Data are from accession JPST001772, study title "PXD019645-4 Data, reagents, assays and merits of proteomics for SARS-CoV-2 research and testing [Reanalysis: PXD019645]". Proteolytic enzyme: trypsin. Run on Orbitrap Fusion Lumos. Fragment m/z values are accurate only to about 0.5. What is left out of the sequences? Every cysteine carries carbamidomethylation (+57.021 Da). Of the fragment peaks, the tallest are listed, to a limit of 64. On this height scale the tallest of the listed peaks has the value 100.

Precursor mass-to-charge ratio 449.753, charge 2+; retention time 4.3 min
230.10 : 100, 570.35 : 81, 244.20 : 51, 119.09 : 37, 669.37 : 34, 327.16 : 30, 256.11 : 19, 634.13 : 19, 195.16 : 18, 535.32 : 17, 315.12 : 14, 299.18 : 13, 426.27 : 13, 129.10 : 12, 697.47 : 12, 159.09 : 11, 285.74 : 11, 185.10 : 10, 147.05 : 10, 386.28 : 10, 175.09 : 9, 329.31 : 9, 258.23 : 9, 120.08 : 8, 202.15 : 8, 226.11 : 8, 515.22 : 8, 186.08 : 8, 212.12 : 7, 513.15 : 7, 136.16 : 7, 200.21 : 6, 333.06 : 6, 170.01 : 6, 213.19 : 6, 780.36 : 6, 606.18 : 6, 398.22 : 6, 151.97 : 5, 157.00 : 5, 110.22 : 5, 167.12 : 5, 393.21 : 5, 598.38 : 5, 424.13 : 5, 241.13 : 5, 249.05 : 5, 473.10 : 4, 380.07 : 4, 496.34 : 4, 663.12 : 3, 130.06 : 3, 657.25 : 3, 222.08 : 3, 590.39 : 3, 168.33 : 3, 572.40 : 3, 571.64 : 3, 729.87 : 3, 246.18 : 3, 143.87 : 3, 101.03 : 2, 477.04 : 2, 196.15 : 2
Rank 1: TQVPSAAPK - 99%
Chemical formula: C39H67N11O13 | Monoisotopic mass: 897.4920 Da | Explained intensity: 50% | Cleavages seen: 7 of 8 | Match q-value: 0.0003 | Stretches of unproven order: T1-Q2
Peak assignments: 129.10 = y1-H2O+, 147.05 = y1+, 202.15 = a2+, 212.12 = b2-H2O+, 226.11 = y2-H2O+, 230.10 = b2+, 244.20 = y2+, 285.74 = y6++, 315.12 = y3+, 329.31 = b3+, 386.28 = y4+, 398.22 = a4+, 426.27 = b4+, 496.34 = b5-NH3+, 570.35 = y6+, 669.37 = y7+